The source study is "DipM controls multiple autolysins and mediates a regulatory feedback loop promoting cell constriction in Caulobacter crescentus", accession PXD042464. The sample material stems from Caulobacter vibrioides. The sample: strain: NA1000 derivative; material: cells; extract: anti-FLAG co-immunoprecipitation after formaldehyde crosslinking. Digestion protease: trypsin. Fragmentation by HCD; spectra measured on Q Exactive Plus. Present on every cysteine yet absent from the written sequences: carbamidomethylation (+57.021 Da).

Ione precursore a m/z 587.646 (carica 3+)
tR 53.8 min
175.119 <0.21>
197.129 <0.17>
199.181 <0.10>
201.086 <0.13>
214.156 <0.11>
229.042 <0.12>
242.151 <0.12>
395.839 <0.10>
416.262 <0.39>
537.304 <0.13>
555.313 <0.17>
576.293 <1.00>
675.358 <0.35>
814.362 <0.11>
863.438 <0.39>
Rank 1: QIAELITESTVCGLAR - good, 90%
Modified residues: only the fixed ones; Bond coverage: 7 of 15; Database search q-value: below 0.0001; Neutral mass: 1759.916 Da
Annotated peaks:
m/z 175.12: y1
m/z 416.26: y4
m/z 576.29: y5
m/z 675.36: y6
m/z 863.44: y8
m/z 242.15: b2
m/z 555.31: b5
m/z 537.30: b5-H2O
m/z 214.16: a2
m/z 201.09: internal-AE